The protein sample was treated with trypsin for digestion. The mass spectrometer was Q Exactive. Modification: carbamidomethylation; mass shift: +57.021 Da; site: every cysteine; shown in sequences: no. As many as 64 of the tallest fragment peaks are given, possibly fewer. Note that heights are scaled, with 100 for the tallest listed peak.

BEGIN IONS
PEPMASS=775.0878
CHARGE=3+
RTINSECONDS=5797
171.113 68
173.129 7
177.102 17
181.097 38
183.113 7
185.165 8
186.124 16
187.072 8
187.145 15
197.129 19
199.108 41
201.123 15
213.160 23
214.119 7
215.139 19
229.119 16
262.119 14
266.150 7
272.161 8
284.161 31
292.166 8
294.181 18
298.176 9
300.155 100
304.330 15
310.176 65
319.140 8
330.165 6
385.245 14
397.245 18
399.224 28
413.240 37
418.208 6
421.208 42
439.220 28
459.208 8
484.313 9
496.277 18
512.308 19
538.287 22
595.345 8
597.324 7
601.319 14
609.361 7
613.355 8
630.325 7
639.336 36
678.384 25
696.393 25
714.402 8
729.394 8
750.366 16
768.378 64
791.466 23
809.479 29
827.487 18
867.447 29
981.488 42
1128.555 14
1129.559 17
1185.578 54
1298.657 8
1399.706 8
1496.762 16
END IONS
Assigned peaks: -
Possible peptides: no confident match